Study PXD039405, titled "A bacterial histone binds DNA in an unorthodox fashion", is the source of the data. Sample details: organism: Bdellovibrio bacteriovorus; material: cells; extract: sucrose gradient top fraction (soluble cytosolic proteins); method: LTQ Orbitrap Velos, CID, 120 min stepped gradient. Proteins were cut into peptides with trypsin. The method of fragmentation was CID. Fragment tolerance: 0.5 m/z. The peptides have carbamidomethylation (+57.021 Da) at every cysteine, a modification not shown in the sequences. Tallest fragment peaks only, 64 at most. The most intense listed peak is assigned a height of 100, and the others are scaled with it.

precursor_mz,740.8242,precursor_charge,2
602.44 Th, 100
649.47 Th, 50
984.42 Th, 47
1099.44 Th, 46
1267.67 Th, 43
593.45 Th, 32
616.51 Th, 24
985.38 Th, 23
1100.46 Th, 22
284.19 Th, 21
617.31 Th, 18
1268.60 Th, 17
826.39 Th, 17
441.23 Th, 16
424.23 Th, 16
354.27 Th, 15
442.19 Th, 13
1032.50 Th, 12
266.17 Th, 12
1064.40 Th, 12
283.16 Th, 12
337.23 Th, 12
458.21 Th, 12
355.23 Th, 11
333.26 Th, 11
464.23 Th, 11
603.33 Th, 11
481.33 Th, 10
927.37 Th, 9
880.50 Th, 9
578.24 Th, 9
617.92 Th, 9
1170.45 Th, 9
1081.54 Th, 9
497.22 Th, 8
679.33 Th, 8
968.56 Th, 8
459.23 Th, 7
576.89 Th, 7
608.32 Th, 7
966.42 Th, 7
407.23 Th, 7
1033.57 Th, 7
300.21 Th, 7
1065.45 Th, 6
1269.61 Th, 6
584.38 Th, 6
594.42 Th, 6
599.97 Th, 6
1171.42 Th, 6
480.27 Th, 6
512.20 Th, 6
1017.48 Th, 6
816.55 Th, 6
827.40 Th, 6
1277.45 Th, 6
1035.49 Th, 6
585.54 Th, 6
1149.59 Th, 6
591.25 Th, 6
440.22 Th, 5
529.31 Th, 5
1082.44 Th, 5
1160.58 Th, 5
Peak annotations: y_3 +EGK = 333.26, y_4 +M = 464.23, y_5 +N = 578.24, y_6 +T = 679.33, y_7 +M[+15.9949] = 826.39, y_8 +T = 927.37, y_9 +G = 984.42, y_10 +D = 1099.44, y_11 +A = 1170.45, y_12 +P = 1267.67, b_5 = 497.22, b_10 = 1017.48, b_12 +ME = 1277.45, y_9-H2O = 966.42, y_10-H2O = 1081.54, y_11-H2O²⁺ = 576.89, b_5-NH3 = 480.27, a_3 = 283.16, a_4 = 354.27, y_7 iso1 = 827.40, y_9 iso1 = 985.38, y_10 iso1 = 1100.46, y_11 iso1 = 1171.42, y_12 iso1 = 1268.60
Putative peptide: VNPADGTM[+15.9949]TNMEGK
Estimated confidence: 0.99
Chemical formula: C58H97N17O24S2; Error: +0.3 ppm; Backbone bonds with an ion: 11 of 13; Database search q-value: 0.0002; Observed mass: 1479.634 Da; Residues the ladder does not order: V1-N2, G13-K14